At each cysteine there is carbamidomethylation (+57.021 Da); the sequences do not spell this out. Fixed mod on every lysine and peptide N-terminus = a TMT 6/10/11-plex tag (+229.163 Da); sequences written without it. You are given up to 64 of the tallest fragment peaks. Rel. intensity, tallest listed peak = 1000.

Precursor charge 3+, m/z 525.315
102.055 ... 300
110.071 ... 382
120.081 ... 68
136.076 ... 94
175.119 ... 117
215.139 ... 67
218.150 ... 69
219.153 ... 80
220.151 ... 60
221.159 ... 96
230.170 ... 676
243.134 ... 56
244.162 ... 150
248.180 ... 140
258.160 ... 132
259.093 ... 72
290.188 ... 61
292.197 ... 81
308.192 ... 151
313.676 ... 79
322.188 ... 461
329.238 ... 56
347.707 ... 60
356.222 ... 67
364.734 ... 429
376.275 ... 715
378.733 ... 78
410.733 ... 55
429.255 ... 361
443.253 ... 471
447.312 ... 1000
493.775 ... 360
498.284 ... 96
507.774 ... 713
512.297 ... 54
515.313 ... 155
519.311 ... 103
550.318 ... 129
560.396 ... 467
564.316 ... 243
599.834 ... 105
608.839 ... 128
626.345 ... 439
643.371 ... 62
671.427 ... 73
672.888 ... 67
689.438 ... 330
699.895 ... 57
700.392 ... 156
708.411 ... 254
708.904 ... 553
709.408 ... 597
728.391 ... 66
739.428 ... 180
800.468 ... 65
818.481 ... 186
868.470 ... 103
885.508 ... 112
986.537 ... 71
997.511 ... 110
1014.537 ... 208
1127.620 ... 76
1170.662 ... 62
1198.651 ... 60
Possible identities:
#1 REQIEELAK [0.99]
Modifications: only the fixed ones | Formula: C63[13C]8H122N16[15N]2O21 | Backbone bonds with an ion: 7 of 8 | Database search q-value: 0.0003 | Protein match: Dehydrogenase/reductase SDR family member 6 (BDH2, A0A8V0YS74) | Species: Gallus gallus | Measured neutral mass: 1572.923 Da | Residues whose order the peaks leave open: R1-E2
Annotated peaks: 376.275 is y1, 447.312 is y2, 560.396 is y3, 689.438 is y4, 818.481 is y5, 515.313 is b2, 258.160 is b2^2+, 643.371 is b3, 322.188 is b3^2+, 378.733 is b4^2+, 443.253 is b5^2+, 1014.537 is b6, 507.774 is b6^2+, 1127.620 is b7, 564.316 is b7^2+, 1198.651 is b8, 599.834 is b8^2+, 671.427 is y4-H2O, 800.468 is y5-H2O, 1170.662 is y8-H2O, 498.284 is b2-NH3, 626.345 is b3-NH3, 313.676 is b3-NH3^2+, 739.428 is b4-NH3, 868.470 is b5-NH3, 997.511 is b6-NH3, 519.311 is precursor-H2O^3+, 215.139 is internal IE-CO, 243.134 is internal IE, 259.093 is internal EE, 102.055 is imm E, 230.170 is tag ion

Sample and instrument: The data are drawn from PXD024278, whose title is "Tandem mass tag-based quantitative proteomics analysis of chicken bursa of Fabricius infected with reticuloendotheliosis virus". Derived from Gallus gallus. Experimental condition: strain: specific-pathogen-free chicken; material: bursa of Fabricius; fraction: 8. The proteins had been digested by trypsin. Spectra from Q Exactive Plus, fragmentation method HCD.